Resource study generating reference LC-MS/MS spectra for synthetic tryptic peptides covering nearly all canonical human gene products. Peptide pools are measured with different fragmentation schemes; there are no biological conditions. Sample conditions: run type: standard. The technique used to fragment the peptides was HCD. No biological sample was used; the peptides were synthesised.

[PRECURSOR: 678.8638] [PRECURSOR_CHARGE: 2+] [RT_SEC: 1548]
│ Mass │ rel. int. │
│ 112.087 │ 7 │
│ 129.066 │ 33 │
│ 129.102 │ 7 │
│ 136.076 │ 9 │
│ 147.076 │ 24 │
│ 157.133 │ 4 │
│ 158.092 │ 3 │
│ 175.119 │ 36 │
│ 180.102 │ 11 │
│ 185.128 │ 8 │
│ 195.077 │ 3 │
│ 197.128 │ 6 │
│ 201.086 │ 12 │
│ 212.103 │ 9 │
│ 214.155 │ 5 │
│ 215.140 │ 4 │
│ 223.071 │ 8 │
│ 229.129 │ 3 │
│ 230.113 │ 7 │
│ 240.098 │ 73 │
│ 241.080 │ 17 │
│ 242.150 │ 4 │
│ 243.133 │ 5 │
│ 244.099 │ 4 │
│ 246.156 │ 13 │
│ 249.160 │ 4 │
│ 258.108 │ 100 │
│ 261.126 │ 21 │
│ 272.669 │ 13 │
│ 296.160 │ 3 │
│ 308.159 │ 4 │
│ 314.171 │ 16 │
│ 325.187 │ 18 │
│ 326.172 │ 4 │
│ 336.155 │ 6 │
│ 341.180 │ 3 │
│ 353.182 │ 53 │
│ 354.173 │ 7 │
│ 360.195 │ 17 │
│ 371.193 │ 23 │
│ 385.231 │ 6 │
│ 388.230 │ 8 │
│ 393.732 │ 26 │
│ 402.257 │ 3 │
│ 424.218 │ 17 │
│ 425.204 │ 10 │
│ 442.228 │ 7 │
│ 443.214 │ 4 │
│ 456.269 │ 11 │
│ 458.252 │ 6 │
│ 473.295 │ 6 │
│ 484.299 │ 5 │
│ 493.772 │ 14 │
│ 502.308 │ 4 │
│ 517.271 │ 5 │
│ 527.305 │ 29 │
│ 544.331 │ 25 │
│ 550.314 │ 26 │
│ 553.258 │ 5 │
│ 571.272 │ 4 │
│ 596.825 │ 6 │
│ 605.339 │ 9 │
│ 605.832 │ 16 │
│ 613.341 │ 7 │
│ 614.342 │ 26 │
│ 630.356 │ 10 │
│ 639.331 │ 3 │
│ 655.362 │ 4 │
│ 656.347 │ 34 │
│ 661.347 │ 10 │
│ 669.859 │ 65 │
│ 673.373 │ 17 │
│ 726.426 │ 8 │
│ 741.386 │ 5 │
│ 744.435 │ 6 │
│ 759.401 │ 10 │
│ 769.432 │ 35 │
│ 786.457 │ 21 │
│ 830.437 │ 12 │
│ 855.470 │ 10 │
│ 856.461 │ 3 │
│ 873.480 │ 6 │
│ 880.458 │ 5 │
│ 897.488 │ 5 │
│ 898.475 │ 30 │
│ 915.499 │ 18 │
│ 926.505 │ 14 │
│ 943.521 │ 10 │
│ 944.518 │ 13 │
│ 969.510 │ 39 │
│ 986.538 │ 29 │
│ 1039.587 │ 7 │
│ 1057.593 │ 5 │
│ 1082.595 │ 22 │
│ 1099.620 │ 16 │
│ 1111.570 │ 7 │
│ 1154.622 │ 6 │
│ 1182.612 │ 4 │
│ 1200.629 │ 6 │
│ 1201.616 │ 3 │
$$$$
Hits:
#1 EQLAELEAARAR	99%
Modifications: none | Chemical formula: C56H97N19O20 | Theoretical neutral mass: 1355.7157 Da | Error: -2.0 ppm | Residues the ladder does not order: none
Fragment ions:
112.087: Imm-R-NH3
157.133: internal LA-CO
158.092: y1-NH3+
175.119: y1+
185.128: internal LA
201.086: internal AE
214.155: internal QL-CO
215.140: internal EL-CO
229.129: y2-NH3+
230.113: a2+
240.098: b2-H2O+
241.080: b2-NH3+
242.150: internal QL
243.133: internal EL
246.156: y2+
258.108: b2+
296.160: internal LAE-H2O
314.171: internal LAE
353.182: b3-H2O+
371.193: b3+
385.231: y3-NH3+
393.732: y7++
402.257: y3+
424.218: b4-H2O+
425.204: b4-NH3+
442.228: b4+
443.214: internal AELE
456.269: y4-NH3+
458.252: y8++
473.295: y4+
493.772: y9++
527.305: y5-NH3+
544.331: y5+
550.314: y10++
553.258: b5-H2O+
571.272: b5+
605.339: y11-H2O++
605.832: y11-NH3++
614.342: y11++
655.362: y6-H2O+
656.347: y6-NH3+
669.859: p-H2O++
673.373: y6+
769.432: y7-NH3+
786.457: y7+
897.488: y8-H2O+
898.475: y8-NH3+
915.499: y8+
969.510: y9-NH3+
986.538: y9+
1082.595: y10-NH3+
1099.620: y10+
1111.570: b10+
1154.622: a11+
1182.612: b11+